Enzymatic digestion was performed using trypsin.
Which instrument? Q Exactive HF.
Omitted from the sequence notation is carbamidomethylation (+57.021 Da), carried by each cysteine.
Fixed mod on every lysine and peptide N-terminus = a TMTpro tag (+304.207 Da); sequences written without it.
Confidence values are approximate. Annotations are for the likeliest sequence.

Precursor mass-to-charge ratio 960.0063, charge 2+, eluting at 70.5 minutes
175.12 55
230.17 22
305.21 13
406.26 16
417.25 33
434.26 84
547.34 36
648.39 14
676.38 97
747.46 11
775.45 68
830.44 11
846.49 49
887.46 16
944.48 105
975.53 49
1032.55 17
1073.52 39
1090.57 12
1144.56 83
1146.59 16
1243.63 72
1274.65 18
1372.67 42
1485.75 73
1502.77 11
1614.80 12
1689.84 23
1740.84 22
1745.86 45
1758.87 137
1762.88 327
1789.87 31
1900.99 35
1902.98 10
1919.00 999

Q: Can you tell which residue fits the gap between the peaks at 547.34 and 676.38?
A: The gap amounts to 129.04; the matching residue is glutamate (E) at residue mass 129.04.

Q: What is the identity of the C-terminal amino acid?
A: R, arginine.

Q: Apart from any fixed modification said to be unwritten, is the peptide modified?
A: No modification to report.

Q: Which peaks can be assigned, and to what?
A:
- 175.12: y1
- 417.25: y3
- 830.44: y7
- 887.46: y8
- 944.48: y9
- 1073.52: y10
- 1144.56: y11
- 1243.63: y12
- 1372.67: y13
- 1485.75: y14
- 434.26: b1
- 547.34: b2
- 676.38: b3
- 775.45: b4
- 846.49: b5
- 975.53: b6
- 1032.55: b7
- 1146.59: b9
- 1274.65: b10
- 1502.77: b12
- 406.26: a1
- 648.39: a3
- 747.46: a4
- 1919.00: parent
- 305.21: cleaved tag

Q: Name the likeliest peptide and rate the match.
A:
#1 ELEVAEGGGQVELER (confident, 99%)

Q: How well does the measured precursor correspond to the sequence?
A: The expected m/z is 960.0057, making the error +0.6 ppm.

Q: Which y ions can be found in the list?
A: y1, y3, y7, y8, y9, y10, y11, y12, y13 and y14.

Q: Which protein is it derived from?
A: Hsp90 co-chaperone Cdc37 (Cdc37, Q63692), residues 70 to 84.